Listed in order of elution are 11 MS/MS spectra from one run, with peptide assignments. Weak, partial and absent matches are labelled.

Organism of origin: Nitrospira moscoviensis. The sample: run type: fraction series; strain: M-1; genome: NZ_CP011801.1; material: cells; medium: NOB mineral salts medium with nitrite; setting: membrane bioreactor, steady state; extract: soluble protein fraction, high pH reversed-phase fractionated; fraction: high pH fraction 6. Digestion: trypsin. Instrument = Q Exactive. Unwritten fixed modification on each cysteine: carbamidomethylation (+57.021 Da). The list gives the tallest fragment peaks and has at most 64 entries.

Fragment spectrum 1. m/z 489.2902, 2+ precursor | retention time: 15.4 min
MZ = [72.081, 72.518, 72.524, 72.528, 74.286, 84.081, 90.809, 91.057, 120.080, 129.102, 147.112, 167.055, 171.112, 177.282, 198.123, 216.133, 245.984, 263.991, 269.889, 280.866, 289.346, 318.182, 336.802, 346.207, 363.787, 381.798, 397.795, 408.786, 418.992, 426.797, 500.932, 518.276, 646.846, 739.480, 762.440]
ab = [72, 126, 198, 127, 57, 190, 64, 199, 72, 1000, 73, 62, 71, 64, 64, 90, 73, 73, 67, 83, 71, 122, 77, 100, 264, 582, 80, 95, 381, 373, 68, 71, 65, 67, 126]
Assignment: SKGFLVQAK
Conf.: fairly high
Mods: none
Molecular formula: C45H76N12O12
Mass error: -4.8 ppm
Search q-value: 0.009
From protein: IPT/TIG domain-containing protein (NITMOv2_1097, A0A0K2G998)
Taxon: Nitrospira moscoviensis
Fragment annotation: 72.08 [immonium V] | 84.08 [immonium K-NH3] | 120.08 [immonium F] | 129.10 [y1-H2O] | 147.11 [y1] | 198.12 [b2-H2O] | 216.13 [b2] | 346.21 [y3] | 762.44 [y7]

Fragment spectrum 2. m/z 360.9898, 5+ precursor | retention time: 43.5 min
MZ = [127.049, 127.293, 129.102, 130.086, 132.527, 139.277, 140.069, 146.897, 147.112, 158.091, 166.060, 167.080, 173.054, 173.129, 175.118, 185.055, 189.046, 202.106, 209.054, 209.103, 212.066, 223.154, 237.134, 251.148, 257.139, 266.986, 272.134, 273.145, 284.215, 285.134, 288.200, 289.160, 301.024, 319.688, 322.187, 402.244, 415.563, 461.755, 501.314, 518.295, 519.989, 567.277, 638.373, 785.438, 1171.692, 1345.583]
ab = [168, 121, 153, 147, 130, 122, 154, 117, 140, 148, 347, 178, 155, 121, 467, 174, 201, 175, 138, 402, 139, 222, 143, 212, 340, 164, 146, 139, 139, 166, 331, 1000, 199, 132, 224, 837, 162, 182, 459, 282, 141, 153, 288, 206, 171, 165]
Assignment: DGGQTVAHLHFHVLGGR
Conf.: high
Mods: none
Molecular formula: C79H121N27O22
Mass error: -3.0 ppm
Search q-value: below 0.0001
From protein: Putative HIT-like protein (NITMOv2_0845, A0A0K2G8L1)
Taxon: Nitrospira moscoviensis
Fragment annotation: 158.09 [y1-NH3] | 173.05 [b2] | 175.12 [y1] | 209.10 [int(AH)] | 212.07 [b3-H2O] | 223.15 [int(HL-CO)] | 237.13 [int(HV)] | 251.15 [int(HL)] | 257.14 [int(HF-CO)] | 272.13 [y3-NH3] | 285.13 [int(HF)] | 289.16 [y3] | 319.69 [y6²⁺] | 322.19 [int(AHL)] | 402.24 [y4] | 461.76 [y8²⁺] | 501.31 [y5] | 518.30 [y9²⁺] | 638.37 [y6] | 785.44 [y7]

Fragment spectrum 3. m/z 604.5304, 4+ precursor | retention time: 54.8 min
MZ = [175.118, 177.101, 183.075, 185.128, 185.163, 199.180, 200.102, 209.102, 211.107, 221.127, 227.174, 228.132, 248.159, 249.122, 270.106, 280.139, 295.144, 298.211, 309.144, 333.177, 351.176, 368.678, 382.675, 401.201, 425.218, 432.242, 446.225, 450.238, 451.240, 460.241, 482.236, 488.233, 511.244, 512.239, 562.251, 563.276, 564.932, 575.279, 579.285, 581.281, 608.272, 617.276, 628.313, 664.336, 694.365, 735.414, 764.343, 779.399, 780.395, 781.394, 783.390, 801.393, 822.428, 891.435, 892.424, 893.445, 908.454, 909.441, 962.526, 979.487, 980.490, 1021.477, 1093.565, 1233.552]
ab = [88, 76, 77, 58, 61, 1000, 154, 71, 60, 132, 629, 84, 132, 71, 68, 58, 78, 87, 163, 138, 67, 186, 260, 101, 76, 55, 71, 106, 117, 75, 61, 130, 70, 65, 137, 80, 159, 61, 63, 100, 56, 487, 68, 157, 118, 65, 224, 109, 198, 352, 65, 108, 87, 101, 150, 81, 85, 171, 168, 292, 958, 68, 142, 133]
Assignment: AAHAHEFITGFPDGYHTMVGEK
Conf.: high
Mods: none
Molecular formula: C109H155N29O32S
Mass error: -7.8 ppm
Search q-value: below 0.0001
From protein: Lipid A export ATP-binding/permease protein MsbA (msbA, A0A0K2GHZ7)
Taxon: Nitrospira moscoviensis
Fragment annotation: 270.11 [int(PDG)] | 280.14 [b3] | 309.14 [b6²⁺] | 333.18 [y3] | 351.18 [b4] | 382.68 [b7²⁺] | 401.20 [y7²⁺] | 432.24 [y4] | 460.24 [a5] | 488.23 [b5] | 511.24 [y9²⁺] | 563.28 [y5] | 608.27 [y11-H2O²⁺] | 617.28 [b6] | 664.34 [y6] | 764.34 [b7] | 783.39 [y7-H2O] | 801.39 [y7] | 1021.48 [y9] | 1233.55 [y11]

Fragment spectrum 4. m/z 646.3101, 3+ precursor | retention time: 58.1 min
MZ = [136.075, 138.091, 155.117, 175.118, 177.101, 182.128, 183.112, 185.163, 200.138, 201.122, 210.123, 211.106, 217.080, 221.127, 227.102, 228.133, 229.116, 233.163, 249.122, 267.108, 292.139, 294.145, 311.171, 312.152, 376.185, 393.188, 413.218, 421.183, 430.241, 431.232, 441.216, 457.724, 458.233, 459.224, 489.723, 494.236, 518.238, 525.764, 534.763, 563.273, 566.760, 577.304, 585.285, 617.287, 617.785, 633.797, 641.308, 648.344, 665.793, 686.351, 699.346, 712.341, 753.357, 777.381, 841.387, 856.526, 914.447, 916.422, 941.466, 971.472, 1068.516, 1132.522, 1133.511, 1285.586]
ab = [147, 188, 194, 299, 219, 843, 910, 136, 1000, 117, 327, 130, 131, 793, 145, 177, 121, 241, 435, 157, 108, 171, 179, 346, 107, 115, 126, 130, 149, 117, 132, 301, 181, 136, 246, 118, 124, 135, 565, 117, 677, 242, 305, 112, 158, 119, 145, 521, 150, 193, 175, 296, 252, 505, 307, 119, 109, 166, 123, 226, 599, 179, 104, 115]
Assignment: QVTFLDTPGHEAFTAM[Oxidation]R
Conf.: high
Mods: oxidation on M16
Molecular formula: C85H129N23O27S
Mass error: -3.3 ppm
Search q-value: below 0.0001
From protein: Translation initiation factor IF-2 (infB, A0A0K2GJQ7)
Taxon: Nitrospira moscoviensis
Fragment annotation: 175.12 [y1] | 200.14 [a2] | 210.12 [b2-H2O] | 211.11 [b2-NH3] | 228.13 [b2] | 292.14 [int(PGH)] | 311.17 [b3-H2O] | 312.15 [b3-NH3] | 376.19 [int(FLD)] | 393.19 [y3] | 421.18 [int(PGHE)] | 430.24 [y4-CH4SO] | 457.72 [y8-CH4SO²⁺] | 458.23 [b4-H2O] | 459.22 [b4-NH3] | 489.72 [y8²⁺] | 494.24 [y4] | 518.24 [y9²⁺] | 534.76 [y10-CH4SO²⁺] | 566.76 [y10²⁺] | 577.30 [y5-CH4SO] | 585.29 [y11-CH4SO²⁺] | 617.29 [y11²⁺] | 617.79 [y11²⁺ isotope] | 641.31 [y5] | 648.34 [y6-CH4SO] | 665.79 [y12-H2O²⁺] | 686.35 [b6-H2O] | 712.34 [y6] | 777.38 [y7-CH4SO] | 841.39 [y7] | 914.45 [y8-CH4SO] | 941.47 [b9-H2O] | 971.47 [y9-CH4SO] | 1068.52 [y10-CH4SO] | 1132.52 [y10]

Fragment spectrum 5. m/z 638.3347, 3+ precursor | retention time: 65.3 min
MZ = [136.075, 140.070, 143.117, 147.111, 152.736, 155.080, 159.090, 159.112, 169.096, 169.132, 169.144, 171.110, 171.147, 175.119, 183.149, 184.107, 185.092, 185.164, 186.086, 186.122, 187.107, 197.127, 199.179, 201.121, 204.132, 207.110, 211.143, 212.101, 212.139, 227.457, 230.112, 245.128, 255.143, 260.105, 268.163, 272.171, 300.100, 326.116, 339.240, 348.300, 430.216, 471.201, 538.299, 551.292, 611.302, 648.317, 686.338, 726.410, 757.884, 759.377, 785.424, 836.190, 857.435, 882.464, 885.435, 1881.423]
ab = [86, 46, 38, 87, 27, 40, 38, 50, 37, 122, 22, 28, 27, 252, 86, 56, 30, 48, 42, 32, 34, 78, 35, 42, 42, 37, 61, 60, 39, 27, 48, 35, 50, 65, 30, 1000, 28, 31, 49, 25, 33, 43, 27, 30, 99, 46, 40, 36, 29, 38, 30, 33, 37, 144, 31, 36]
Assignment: QTMQFGPLKPVGLEDPR
Conf.: fairly high
Mods: none
Molecular formula: C85H137N23O25S
Mass error: -2.8 ppm
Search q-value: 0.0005
From protein: Methylenetetrahydrofolate--tRNA-(uracil-5-)-methyltransferase TrmFO (trmFO, A0A0K2G6Q1)
Taxon: Nitrospira moscoviensis
Fragment annotation: 143.12 [int(GL-CO)] | 155.08 [int(GP)] | 169.13 [int(PV-CO)] | 171.11 [int(GL)] | 175.12 [y1] | 183.15 [int(PL-CO)] | 197.13 [int(PV)] | 211.14 [int(PL)] | 212.10 [b2-H2O] | 230.11 [b2] | 255.14 [y2-NH3] | 260.11 [int(MQ)] | 268.16 [int(GPL)] | 272.17 [y2] | 339.24 [int(PLK)] | 471.20 [b4-H2O] | 611.30 [int(PVGLED)] | 686.34 [y6] | 785.42 [y7] | 882.46 [y8] | 885.44 [b8-H2O]

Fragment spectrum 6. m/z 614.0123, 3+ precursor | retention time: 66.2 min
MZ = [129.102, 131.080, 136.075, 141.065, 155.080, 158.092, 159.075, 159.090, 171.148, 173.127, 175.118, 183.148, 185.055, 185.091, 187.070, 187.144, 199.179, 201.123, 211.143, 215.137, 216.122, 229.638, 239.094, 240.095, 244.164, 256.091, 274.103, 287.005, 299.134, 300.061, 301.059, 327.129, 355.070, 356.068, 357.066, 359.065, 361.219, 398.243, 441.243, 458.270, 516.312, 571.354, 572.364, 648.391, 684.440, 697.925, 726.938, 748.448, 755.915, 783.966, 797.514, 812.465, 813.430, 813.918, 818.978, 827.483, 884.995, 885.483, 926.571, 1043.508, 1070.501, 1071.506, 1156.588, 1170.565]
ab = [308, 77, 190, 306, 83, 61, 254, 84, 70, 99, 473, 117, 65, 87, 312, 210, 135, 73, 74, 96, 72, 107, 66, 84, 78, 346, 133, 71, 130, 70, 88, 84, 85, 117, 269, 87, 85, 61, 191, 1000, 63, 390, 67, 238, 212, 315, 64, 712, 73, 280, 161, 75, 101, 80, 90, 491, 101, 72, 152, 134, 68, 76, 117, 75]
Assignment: ADSATVNRVELILPSVR
Conf.: high
Mods: none
Molecular formula: C79H138N24O26
Mass error: -3.4 ppm
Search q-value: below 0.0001
From protein: YhdP central domain-containing protein (NITMOv2_3250, A0A0K2GFA7)
Taxon: Nitrospira moscoviensis
Fragment annotation: 158.09 [y1-NH3] | 159.08 [a2] | 173.13 [int(TV-CO)] | 175.12 [y1] | 183.15 [int(LP-CO)] | 185.09 [int(PS)] | 187.07 [b2] | 201.12 [int(TV)] | 211.14 [int(LP)] | 229.64 [y4²⁺] | 256.09 [b3-H2O] | 274.10 [b3] | 327.13 [b4-H2O] | 361.22 [y3] | 441.24 [y4-NH3] | 458.27 [y4] | 571.35 [y5] | 648.39 [y11²⁺] | 684.44 [y6] | 697.93 [y12²⁺] | 748.45 [y13²⁺] | 783.97 [y14²⁺] | 797.51 [y7] | 827.48 [y15²⁺] | 885.00 [y16²⁺] | 926.57 [y8] | 1043.51 [b10] | 1156.59 [b11]

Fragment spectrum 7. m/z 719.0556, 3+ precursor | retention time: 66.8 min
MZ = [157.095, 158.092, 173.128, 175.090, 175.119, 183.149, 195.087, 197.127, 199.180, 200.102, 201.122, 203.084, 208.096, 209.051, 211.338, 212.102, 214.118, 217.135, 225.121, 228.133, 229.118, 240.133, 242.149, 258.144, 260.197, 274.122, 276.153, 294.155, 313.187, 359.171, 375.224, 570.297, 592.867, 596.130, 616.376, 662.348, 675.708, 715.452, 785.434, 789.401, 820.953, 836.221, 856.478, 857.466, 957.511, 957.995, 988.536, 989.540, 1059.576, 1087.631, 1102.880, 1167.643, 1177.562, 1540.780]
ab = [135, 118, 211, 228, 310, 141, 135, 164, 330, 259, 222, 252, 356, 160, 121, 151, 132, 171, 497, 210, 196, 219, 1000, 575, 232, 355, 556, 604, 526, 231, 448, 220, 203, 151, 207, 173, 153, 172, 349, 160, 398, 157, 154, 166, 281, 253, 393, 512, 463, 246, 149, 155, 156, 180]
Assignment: LQAMAAGEAEPRPLFVVVEK
Conf.: fairly high
Mods: none
Molecular formula: C97H159N25O28S
Mass error: -2.7 ppm
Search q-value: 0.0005
From protein: Malto-oligosyltrehalose synthase (NITMOv2_3876, A0A0K2GH20)
Taxon: Nitrospira moscoviensis
Fragment annotation: 200.10 [int(AAG)] | 225.12 [b2-NH3] | 242.15 [b2] | 258.14 [y2-H2O] | 274.12 [int(AMA)] | 276.15 [y2] | 313.19 [b3] | 375.22 [y3] | 785.43 [y14²⁺] | 820.95 [y15²⁺] | 856.48 [y16²⁺] | 957.51 [y18²⁺]

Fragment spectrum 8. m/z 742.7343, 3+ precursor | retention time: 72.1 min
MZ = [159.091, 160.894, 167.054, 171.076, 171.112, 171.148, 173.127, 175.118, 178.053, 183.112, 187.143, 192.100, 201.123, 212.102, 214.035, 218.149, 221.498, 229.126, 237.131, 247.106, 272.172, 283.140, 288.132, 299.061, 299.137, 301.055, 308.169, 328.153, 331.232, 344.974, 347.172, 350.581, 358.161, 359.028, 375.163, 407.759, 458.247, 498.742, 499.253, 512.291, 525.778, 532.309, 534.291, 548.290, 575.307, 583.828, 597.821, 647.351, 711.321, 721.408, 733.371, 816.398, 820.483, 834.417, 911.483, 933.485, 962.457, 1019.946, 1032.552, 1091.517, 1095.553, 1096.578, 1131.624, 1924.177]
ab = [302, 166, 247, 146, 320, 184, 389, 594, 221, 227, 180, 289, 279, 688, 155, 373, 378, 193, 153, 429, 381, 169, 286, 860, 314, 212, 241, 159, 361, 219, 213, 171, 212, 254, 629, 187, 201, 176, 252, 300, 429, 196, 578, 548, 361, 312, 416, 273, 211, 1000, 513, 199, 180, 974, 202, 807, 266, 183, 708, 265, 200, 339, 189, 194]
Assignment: KWGIHVPNYVVVTSADELAK
Conf.: fairly high
Mods: none
Molecular formula: C103H160N26O29
Mass error: -1.5 ppm
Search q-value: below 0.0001
From protein: ATP-citrate lyase, beta subunit (aclB, A0A0K2G827)
Taxon: Nitrospira moscoviensis
Fragment annotation: 159.09 [immonium W] | 201.12 [y2-NH3] | 218.15 [y2] | 308.17 [int(GIH)] | 331.23 [y3] | 358.16 [int(DEL)] | 375.16 [int(PNY)] | 458.25 [b8-NH3²⁺] | 548.29 [b9²⁺] | 575.31 [y5] | 597.82 [b10²⁺] | 647.35 [b11²⁺] | 721.41 [b6] | 733.37 [y7] | 816.40 [y8-H2O] | 834.42 [y8] | 933.49 [y9] | 1032.55 [y10] | 1095.55 [b9] | 1131.62 [y11]

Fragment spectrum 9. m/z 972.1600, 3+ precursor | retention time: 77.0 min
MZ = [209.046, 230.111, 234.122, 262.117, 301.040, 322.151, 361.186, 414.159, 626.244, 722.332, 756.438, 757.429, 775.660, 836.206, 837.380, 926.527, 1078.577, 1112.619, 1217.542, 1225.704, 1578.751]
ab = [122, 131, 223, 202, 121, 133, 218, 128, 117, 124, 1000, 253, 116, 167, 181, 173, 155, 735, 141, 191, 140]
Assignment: QTSDQTVLQDHEIGHIWGIPAGTLAAR
Conf.: low
Fragment annotation: 230.11 [b2] | 414.16 [b4-H2O] | 756.44 [y8] | 926.53 [y10] | 1112.62 [y11] | 1225.70 [y12]

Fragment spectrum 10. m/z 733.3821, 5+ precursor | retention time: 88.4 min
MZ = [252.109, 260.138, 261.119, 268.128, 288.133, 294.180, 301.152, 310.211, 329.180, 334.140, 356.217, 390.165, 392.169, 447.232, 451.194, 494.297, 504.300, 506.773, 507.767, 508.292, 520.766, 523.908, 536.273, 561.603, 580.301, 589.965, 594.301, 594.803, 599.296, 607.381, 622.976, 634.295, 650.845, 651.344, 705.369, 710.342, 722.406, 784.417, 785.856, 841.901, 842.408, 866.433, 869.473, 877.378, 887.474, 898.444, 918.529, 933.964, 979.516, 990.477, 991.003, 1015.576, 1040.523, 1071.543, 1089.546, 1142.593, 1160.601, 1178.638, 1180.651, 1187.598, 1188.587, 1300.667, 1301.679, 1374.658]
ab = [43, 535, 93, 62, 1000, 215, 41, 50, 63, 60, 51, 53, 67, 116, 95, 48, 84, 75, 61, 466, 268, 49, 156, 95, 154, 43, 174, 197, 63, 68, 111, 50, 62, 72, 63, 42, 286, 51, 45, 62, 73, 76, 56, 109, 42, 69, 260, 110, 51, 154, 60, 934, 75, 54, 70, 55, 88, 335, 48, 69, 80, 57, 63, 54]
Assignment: NHGAAAGATLEHSHSQLIALPIVPTSVINEIEGCR
Conf.: fairly high
Mods: only the fixed ones
Molecular formula: C157H256N48O51S
Mass error: +2.9 ppm
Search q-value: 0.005
From protein: Galactose-1-phosphate uridylyltransferase (galT, A0A0K2GGP8)
Taxon: Nitrospira moscoviensis
Fragment annotation: 252.11 [b2] | 392.17 [y3] | 523.91 [b16³⁺] | 536.27 [y9-H2O²⁺] | 561.60 [b17³⁺] | 599.30 [b18³⁺] | 622.98 [b19³⁺] | 634.30 [y5] | 841.90 [b17²⁺] | 842.41 [b17²⁺ isotope] | 877.38 [y7] | 898.44 [b18²⁺] | 933.96 [b19²⁺] | 990.48 [y8] | 1071.54 [y30³⁺] | 1089.55 [y9] | 1374.66 [y12]
Further peaks fit a co-eluting peptide: TWYPPVTVIDFK/2 at m/z 733.39, with 288.13 [b2] | 294.18 [y2] | 451.19 [b3] | 722.41 [y6] | 918.53 [y8] | 1015.58 [y9] | 1178.64 [y10]

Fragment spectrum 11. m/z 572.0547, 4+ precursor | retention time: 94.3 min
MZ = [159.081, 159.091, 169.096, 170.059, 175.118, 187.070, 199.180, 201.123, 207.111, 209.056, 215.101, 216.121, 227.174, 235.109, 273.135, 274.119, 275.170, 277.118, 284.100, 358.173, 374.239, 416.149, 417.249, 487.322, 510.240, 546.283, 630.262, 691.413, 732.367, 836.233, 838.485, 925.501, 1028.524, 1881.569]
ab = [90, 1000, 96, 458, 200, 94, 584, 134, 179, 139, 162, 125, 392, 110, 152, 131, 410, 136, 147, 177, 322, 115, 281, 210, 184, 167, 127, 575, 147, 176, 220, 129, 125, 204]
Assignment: LLADSGLKLEVADDLWEAAQK
Conf.: fairly high
Mods: none
Molecular formula: C102H165N25O34
Mass error: -2.4 ppm
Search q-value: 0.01
From protein: Succinate--CoA ligase [ADP-forming] subunit beta (sucC, A0A0K2G945)
Taxon: Nitrospira moscoviensis
Fragment annotation: 159.09 [immonium W] | 199.18 [a2] | 227.17 [b2] | 275.17 [y2] | 358.17 [y6-NH3²⁺] | 417.25 [y4] | 546.28 [y5] | 732.37 [y6]
Further peaks fit a co-eluting peptide: VDDWNASSFGFLVGAK/3 at m/z 571.61, with 215.10 [b2] | 374.24 [y4] | 487.32 [y5] | 691.41 [y7] | 838.49 [y8]